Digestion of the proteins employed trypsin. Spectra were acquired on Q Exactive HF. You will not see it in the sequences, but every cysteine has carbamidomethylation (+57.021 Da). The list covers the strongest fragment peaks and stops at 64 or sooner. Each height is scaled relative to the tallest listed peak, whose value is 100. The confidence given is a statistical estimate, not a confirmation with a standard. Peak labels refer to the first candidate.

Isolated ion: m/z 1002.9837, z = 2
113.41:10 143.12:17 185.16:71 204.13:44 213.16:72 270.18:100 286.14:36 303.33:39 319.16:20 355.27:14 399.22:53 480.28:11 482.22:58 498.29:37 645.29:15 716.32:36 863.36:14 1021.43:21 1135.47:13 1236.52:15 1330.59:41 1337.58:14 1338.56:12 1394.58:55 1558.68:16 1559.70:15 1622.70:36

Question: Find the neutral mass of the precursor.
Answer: Computed: 2003.953 Da. Method: (m/z − 1.00728) × 2.

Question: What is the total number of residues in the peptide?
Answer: 19 residues in total.

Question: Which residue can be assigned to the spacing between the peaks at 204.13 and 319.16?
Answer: Measured gap 115.03 versus residue mass 115.03: a match to aspartate (D).

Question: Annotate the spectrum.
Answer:
  185.16 a2
  204.13 y2
  213.16 b2
  270.18 b3
  286.14 int GID
  319.16 y3
  399.22 int IGID
  480.28 b5-H2O
  482.22 y4
  498.29 b5
  645.29 y5
  716.32 y6
  863.36 y7
  1021.43 y9
  1135.47 y10
  1236.52 y11
  1330.59 y13-CH4SO
  1337.58 y12
  1394.58 y13
  1622.70 y15

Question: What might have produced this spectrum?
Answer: VIGIDLGTTNSAM[Oxidation]AYYDGK 99%